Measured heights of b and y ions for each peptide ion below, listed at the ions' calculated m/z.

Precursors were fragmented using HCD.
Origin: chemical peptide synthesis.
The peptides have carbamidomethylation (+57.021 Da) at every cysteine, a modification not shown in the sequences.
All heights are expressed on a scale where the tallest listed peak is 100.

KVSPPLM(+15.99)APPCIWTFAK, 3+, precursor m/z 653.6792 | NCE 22
1) 147.113  1 <y1>
2) 218.150  1 <y2>
3) 228.171  2 <b2>
4) 255.158  2 <b5^2>
5) 311.700  2 <b6^2>
6) 315.203  7 <b3>
7) 326.676  1 <y5^2>
8) 365.218  2 <y3>
9) 383.218  1 <y6^2>
10) 385.217  39 <b7^2>
11) 412.255  1 <b4>
12) 420.736  23 <b8^2>
13) 466.266  2 <y4>
14) 469.262  11 <b9^2>
15) 509.308  1 <b5>
16) 511.760  2 <y8^2>
17) 517.789  1 <b10^2>
18) 560.286  100 <y9^2>
19) 595.805  11 <y10^2>
20) 597.804  2 <b11^2>
21) 622.392  13 <b6>
22) 652.345  5 <y5>
23) 654.346  26 <b12^2>
24) 669.323  3 <y11^2>
25) 725.865  1 <y12^2>
26) 765.429  3 <y6>
27) 769.428  9 <b7>
28) 774.391  1 <y13^2>
29) 797.910  1 <b14^2>
30) 822.917  11 <y14^2>
31) 840.465  34 <b8>
32) 866.433  2 <y15^2>
33) 871.444  1 <b15^2>
34) 906.962  1 <b16^2>
35) 925.460  2 <y7>
36) 937.518  1 <b9>
37) 1022.513  17 <y8>
38) 1119.566  22 <y9>
39) 1190.603  6 <y10>
40) 1194.601  1 <b11>
41) 1307.685  1 <b12>
42) 1337.638  1 <y11>

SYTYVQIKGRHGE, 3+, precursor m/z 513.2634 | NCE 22
1) 148.060  1 <y1>
2) 251.103  15 <b2>
3) 342.141  1 <y3>
4) 342.183  1 <y6^2>
5) 352.150  2 <b3>
6) 398.725  1 <y7^2>
7) 462.754  1 <y8^2>
8) 512.288  5 <y9^2>
9) 515.214  1 <b4>
10) 555.263  1 <y5>
11) 593.820  15 <y10^2>
12) 644.344  100 <y11^2>
13) 683.358  1 <y6>
14) 695.865  1 <b12^2>
15) 725.875  2 <y12^2>
16) 796.442  1 <y7>
17) 924.501  1 <y8>

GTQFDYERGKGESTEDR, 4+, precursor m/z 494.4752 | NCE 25
1) 159.076  16 <b2>
2) 175.119  4 <y1>
3) 260.622  1 <y4^2>
4) 287.135  1 <b3>
5) 290.146  4 <y2>
6) 304.138  1 <y5^2>
7) 378.855  1 <y10^3>
8) 419.188  3 <y3>
9) 421.869  1 <y11^3>
10) 434.203  1 <b4>
11) 476.223  18 <y12^3>
12) 489.728  1 <y9^2>
13) 514.566  21 <y13^3>
14) 520.236  2 <y4>
15) 563.589  98 <y14^3>
16) 567.779  2 <y10^2>
17) 600.927  100 <b16^3>
18) 606.275  66 <y15^3>
19) 607.268  8 <y5>
20) 632.300  2 <y11^2>
21) 639.957  1 <y16^3>
22) 713.831  4 <y12^2>
23) 736.311  1 <y6>
24) 771.345  8 <y13^2>
25) 793.332  2 <y7>
26) 844.879  2 <y14^2>

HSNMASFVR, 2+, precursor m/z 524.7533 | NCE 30
1) 175.119  14 <y1>
2) 225.098  39 <b2>
3) 339.141  5 <b3>
4) 421.256  1 <y3>
5) 470.182  4 <b4>
6) 508.288  8 <y4>
7) 541.219  2 <b5>
8) 579.325  14 <y5>
9) 628.251  1 <b6>
10) 710.365  17 <y6>
11) 775.319  4 <b7>
12) 824.408  58 <y7>
13) 911.440  100 <y8>

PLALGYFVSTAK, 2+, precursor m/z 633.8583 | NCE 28
1) 147.113  6 <y1>
2) 211.144  86 <b2>
3) 218.150  5 <y2>
4) 282.181  100 <b3>
5) 319.198  5 <y3>
6) 395.265  34 <b4>
7) 406.230  15 <y4>
8) 452.287  8 <b5>
9) 493.271  2 <y9^2>
10) 505.298  8 <y5>
11) 528.790  1 <y10^2>
12) 585.332  3 <y11^2>
13) 615.350  7 <b6>
14) 652.366  15 <y6>
15) 762.419  4 <b7>
16) 815.430  17 <y7>
17) 861.487  3 <b8>
18) 872.451  84 <y8>
19) 948.519  1 <b9>
20) 985.535  43 <y9>
21) 1056.572  96 <y10>
22) 1120.604  1 <b11>
23) 1169.656  18 <y11>

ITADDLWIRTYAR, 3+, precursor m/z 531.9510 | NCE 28
1) 175.119  2 <y1>
2) 215.139  12 <b2>
3) 333.688  1 <y5^2>
4) 390.230  1 <y6^2>
5) 409.219  1 <y3>
6) 483.269  2 <y7^2>
7) 510.267  1 <y4>
8) 516.230  1 <b5>
9) 539.811  8 <y8^2>
10) 597.325  11 <y9^2>
11) 654.838  14 <y10^2>
12) 666.368  1 <y5>
13) 690.357  100 <y11^2>
14) 740.881  86 <y12^2>

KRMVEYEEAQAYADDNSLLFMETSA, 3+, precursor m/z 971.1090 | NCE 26
1) 177.087  31 <y2>
2) 278.135  23 <y3>
3) 468.734  9 <b7^2>
4) 533.255  13 <b8^2>
5) 568.774  9 <b9^2>
6) 632.803  29 <b10^2>
7) 668.322  29 <b11^2>
8) 685.286  11 <y6>
9) 749.853  25 <b12^2>
10) 785.372  15 <b13^2>
11) 842.885  9 <b14^2>
12) 1000.936  20 <b17^2>
13) 1057.478  39 <b18^2>
14) 1114.020  100 <b19^2>
15) 1187.555  57 <b20^2>
16) 1253.075  16 <b21^2>
17) 1317.596  11 <b22^2>

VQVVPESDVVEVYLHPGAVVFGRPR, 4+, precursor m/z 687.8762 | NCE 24
1) 175.119  1 <y1>
2) 228.134  25 <b2>
3) 272.172  1 <y2>
4) 327.203  27 <b3>
5) 398.228  1 <y11^3>
6) 426.271  11 <b4>
7) 428.273  1 <y3>
8) 490.277  1 <y13^3>
9) 523.300  1 <y14^3>
10) 528.309  2 <y10^2>
11) 566.314  1 <y15^3>
12) 596.839  3 <y11^2>
13) 599.337  1 <y16^3>
14) 632.360  1 <y17^3>
15) 632.363  1 <y5>
16) 653.381  3 <y12^2>
17) 670.702  1 <y18^3>
18) 699.713  1 <y19^3>
19) 734.912  6 <y13^2>
20) 742.727  1 <y20^3>
21) 775.078  100 <y21^3>
22) 784.446  4 <y14^2>
23) 808.101  18 <y22^3>
24) 841.124  1 <y23^3>
25) 848.968  7 <y15^2>
26) 854.425  1 <b8>
27) 898.502  8 <y16^2>
28) 948.036  2 <y17^2>
29) 953.494  1 <b9>
30) 1005.550  1 <y18^2>
31) 1049.066  6 <y19^2>
32) 1052.562  1 <b10>
33) 1055.611  1 <y10>
34) 1113.587  1 <y20^2>
35) 1162.113  6 <y21^2>
36) 1181.605  1 <b11>

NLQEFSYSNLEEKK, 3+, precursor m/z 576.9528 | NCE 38
1) 147.113  77 <y1>
2) 228.134  48 <b2>
3) 275.208  79 <y2>
4) 356.193  18 <b3>
5) 404.250  36 <y3>
6) 424.230  68 <y7^2>
7) 485.235  12 <b4>
8) 505.761  8 <y8^2>
9) 533.293  51 <y4>
10) 549.277  26 <y9^2>
11) 646.377  48 <y5>
12) 687.333  6 <y11^2>
13) 760.420  42 <y6>
14) 847.452  100 <y7>
15) 1010.515  41 <y8>
16) 1097.547  56 <y9>
17) 1244.616  25 <y10>

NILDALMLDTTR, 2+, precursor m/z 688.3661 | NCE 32
1) 175.119  5 <y1>
2) 228.134  48 <b2>
3) 276.167  4 <y2>
4) 341.218  12 <b3>
5) 377.214  20 <y3>
6) 456.245  5 <b4>
7) 492.241  15 <y4>
8) 527.282  7 <b5>
9) 605.325  23 <y5>
10) 640.366  3 <b6>
11) 736.366  44 <y6>
12) 849.450  31 <y7>
13) 920.487  38 <y8>
14) 1035.514  75 <y9>
15) 1148.598  100 <y10>

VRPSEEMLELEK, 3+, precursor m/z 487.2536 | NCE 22
1) 147.113  8 <y1>
2) 220.634  1 <b4^2>
3) 256.177  20 <b2>
4) 259.645  1 <y4^2>
5) 276.155  15 <y2>
6) 285.156  14 <b5^2>
7) 316.187  20 <y5^2>
8) 349.677  32 <b6^2>
9) 353.230  1 <b3>
10) 381.707  22 <y6^2>
11) 389.239  23 <y3>
12) 415.197  19 <b7^2>
13) 440.262  8 <b4>
14) 446.228  2 <y7^2>
15) 471.739  14 <b8^2>
16) 518.282  64 <y4>
17) 536.261  8 <b9^2>
18) 569.304  45 <b5>
19) 592.803  2 <b10^2>
20) 602.792  10 <y10^2>
21) 631.366  100 <y5>
22) 657.324  1 <b11^2>
23) 680.842  3 <y11^2>
24) 698.347  92 <b6>
25) 762.407  52 <y6>
26) 829.387  43 <b7>
27) 891.449  14 <y7>
28) 942.471  3 <b8>
29) 1020.492  1 <y8>
30) 1071.514  3 <b9>
31) 1107.524  1 <y9>

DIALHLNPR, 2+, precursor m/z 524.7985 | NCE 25
1) 175.119  2 <y1>
2) 229.118  35 <b2>
3) 272.172  16 <y2>
4) 300.155  68 <b3>
5) 318.682  47 <y5^2>
6) 375.224  39 <y6^2>
7) 386.215  22 <y3>
8) 410.743  100 <y7^2>
9) 413.239  8 <b4>
10) 467.285  30 <y8^2>
11) 499.299  37 <y4>
12) 550.298  15 <b5>
13) 636.358  51 <y5>
14) 663.382  7 <b6>
15) 749.442  15 <y6>
16) 777.425  5 <b7>
17) 820.479  19 <y7>
18) 874.478  1 <b8>

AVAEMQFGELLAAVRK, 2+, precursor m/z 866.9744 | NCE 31
1) 147.113  4 <y1>
2) 171.113  34 <b2>
3) 242.150  28 <b3>
4) 303.214  13 <y2>
5) 371.193  36 <b4>
6) 402.282  8 <y3>
7) 473.319  19 <y4>
8) 502.233  12 <b5>
9) 544.357  35 <y5>
10) 616.362  2 <y11^2>
11) 630.292  10 <b6>
12) 657.441  21 <y6>
13) 681.882  15 <y12^2>
14) 746.403  13 <y13^2>
15) 770.525  27 <y7>
16) 777.360  7 <b7>
17) 781.922  31 <y14^2>
18) 899.567  16 <y8>
19) 956.589  100 <y9>
20) 1103.657  100 <y10>
21) 1231.716  61 <y11>
22) 1362.756  33 <y12>
23) 1491.799  7 <y13>
24) 1562.836  4 <y14>

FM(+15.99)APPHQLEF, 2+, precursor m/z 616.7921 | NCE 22
1) 166.086  61 <y1>
2) 295.111  75 <b2>
3) 366.148  65 <b3>
4) 413.189  11 <b7^2>
5) 434.222  5 <y7^2>
6) 469.731  21 <b8^2>
7) 534.253  98 <b9^2>
8) 543.258  11 <y9^2>
9) 673.330  6 <y5>
10) 825.371  10 <b7>
11) 867.436  90 <y7>
12) 938.455  100 <b8>
13) 938.473  100 <y8>
14) 1067.498  20 <b9>